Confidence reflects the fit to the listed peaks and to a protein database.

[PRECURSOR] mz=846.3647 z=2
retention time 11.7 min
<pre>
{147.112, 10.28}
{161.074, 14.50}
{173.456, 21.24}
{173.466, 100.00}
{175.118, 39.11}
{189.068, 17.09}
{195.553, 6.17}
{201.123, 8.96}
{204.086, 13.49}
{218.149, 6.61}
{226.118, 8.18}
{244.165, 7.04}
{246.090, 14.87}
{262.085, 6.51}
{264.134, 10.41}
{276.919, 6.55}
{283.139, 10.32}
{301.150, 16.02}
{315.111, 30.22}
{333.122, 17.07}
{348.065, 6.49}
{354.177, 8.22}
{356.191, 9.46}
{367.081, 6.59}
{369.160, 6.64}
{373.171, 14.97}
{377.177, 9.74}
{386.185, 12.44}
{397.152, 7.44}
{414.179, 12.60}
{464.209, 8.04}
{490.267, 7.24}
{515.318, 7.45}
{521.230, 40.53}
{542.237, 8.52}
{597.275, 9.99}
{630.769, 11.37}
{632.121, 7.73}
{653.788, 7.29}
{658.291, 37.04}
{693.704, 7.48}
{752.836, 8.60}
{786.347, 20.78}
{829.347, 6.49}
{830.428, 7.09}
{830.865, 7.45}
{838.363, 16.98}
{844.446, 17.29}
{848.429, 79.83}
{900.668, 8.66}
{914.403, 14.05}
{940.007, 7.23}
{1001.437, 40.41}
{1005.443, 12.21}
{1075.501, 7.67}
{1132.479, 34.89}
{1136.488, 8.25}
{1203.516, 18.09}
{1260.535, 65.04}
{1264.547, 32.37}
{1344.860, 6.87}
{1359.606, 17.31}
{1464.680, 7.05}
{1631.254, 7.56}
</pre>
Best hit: GMGSVGAMSQQHGSSDR, probability 0.99
Mods: none | Chemical formula: C64H106N24O26S2 | Precursor mass error: -0.2 ppm | Share of listed intensity explained: 46% | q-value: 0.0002 | Measured neutral mass: 1690.715 Da | Order taken from the database: G1-M2, S15-D16
Annotation: a2+ 161.074, y1+ 175.118, b2+ 189.068, b3+ 246.090, GSVG internal 301.150, b4-H2O+ 315.111, b4+ 333.122, y3+ 377.177, b5-H2O+ 414.179, y4+ 464.209, y5+ 521.230, b7-H2O+ 542.237, y12++ 630.769, y6+ 658.291, y7+ 786.347, y8+ 914.403, y9+ 1001.437, y10+ 1132.479, y11+ 1203.516, y12+ 1260.535, y13+ 1359.606

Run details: Cecal microbial cells incubated anaerobically at 37 °C in 10-fold diluted Gifu medium with 4 g/l inulin or U-13C-inulin; proteins trypsin-digested; label-free DDA LC-MS/MS on Orbitrap Fusion. For digestion, trypsin was used. Precursors were fragmented using HCD; instrument: Orbitrap Fusion.